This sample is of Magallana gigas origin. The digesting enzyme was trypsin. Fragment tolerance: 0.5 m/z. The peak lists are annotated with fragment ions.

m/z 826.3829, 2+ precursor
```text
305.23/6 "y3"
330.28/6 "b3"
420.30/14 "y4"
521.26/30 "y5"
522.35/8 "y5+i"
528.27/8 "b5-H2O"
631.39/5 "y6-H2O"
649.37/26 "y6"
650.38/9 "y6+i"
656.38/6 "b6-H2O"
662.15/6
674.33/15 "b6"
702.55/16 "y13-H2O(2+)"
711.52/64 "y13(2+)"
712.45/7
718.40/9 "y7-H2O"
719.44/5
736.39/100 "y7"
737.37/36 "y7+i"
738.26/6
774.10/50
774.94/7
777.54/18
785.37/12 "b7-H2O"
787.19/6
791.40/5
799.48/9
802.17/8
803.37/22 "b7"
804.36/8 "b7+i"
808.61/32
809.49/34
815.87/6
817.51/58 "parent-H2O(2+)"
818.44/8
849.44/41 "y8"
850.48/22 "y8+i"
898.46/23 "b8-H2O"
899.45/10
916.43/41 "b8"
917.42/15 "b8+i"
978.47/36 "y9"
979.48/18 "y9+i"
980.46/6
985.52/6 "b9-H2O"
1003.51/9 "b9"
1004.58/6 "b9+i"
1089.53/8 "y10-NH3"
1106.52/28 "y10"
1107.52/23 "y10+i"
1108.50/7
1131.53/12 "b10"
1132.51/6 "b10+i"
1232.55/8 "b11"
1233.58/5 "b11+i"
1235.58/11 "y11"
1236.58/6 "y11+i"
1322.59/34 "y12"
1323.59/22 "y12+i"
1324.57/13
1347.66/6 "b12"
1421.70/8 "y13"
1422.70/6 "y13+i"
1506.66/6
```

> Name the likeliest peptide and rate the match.
#1 TEVSEQELSQTDSAK (0.99)

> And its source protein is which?
Uncharacterized protein (A0A8W8HPN0), residues 298 to 312; number of other genes with the same peptide: 3.

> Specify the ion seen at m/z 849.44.
That peak, m/z 849.44, is y8: the last 8 residues (LSQTDSAK), charge 1+.

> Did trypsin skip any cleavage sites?
The peptide contains none.